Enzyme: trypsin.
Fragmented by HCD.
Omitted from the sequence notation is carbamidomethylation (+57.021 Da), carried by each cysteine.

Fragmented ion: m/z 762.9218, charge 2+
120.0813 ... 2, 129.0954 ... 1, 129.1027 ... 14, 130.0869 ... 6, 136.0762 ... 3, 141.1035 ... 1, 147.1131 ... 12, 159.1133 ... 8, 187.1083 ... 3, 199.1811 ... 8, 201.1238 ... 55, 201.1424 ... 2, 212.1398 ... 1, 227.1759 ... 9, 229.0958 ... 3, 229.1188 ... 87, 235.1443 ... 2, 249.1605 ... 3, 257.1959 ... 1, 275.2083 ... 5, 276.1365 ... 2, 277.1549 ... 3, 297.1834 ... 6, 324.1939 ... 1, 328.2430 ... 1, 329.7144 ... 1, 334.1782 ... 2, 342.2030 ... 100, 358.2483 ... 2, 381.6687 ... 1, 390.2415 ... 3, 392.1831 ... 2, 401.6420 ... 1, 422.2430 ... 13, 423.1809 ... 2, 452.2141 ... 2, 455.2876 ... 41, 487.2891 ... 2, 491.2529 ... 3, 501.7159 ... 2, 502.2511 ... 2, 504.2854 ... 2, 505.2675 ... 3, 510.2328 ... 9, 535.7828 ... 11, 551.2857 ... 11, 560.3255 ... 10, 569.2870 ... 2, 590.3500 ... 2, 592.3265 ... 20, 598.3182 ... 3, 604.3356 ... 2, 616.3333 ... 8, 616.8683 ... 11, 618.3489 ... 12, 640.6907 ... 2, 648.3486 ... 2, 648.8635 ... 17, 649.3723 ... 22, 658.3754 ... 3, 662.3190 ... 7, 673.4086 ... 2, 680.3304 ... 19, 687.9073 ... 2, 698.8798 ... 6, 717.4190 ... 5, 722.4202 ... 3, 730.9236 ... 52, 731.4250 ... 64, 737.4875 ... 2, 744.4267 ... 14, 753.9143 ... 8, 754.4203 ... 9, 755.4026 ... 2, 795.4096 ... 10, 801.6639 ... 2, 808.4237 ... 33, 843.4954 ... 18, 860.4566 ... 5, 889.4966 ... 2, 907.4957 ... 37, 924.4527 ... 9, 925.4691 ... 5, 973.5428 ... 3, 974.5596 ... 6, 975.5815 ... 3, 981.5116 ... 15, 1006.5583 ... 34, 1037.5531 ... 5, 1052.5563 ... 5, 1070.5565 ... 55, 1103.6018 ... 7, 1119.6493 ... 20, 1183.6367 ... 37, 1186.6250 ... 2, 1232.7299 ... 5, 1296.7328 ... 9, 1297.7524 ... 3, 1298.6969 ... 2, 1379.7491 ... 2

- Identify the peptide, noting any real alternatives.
  DIILYVKEEM(ox)KK
Est. probability: 0.99
Lower-ranked matches: n/a

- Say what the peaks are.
  129.10 y1-H2O | 130.09 y1-NH3 | 136.08 Imm-Y | 147.11 y1 | 199.18 int. II-CO | 201.12 a2 | 227.18 int. II | 229.12 b2 | 249.16 int. LY-CO | 257.20 y2-H2O | 275.21 y2 | 276.14 int. M(ox)K | 277.15 int. LY | 324.19 b3-H2O | 342.20 b3 | 358.25 y3-CH4SO | 390.24 int. ILY | 422.24 y3 | 455.29 b4 | 487.29 y4-CH4SO | 535.78 y8++ | 551.29 y4 | 560.33 y9-CH4SO++ | 592.33 y9++ | 616.33 y5-CH4SO | 616.87 y10-CH4SO++ | 618.35 b5 | 648.86 y10++ | 662.32 y5-H2O | 680.33 y5 | 717.42 b6 | 730.92 prec-CH4SO++ | 731.43 prec-CH4SO++ iso1 | 744.43 y6-CH4SO | 753.91 prec-H2O++ | 754.42 prec-H2O++ iso1 | 808.42 y6 | 843.50 y7-CH4SO | 907.50 y7 | 974.56 b8 | 1006.56 y8-CH4SO | 1052.56 y8-H2O | 1070.56 y8 | 1103.60 b9 | 1119.65 y9-CH4SO | 1183.64 y9 | 1232.73 y10-CH4SO | 1296.73 y10

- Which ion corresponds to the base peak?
  The ion b3 accounts for m/z 342.2030: the first 3 residues (DII), charge 1+.

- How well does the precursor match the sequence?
  From the calculated m/z, 762.9207, an error of +1.4 ppm follows.

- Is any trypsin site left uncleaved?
  2, after K7 and K11.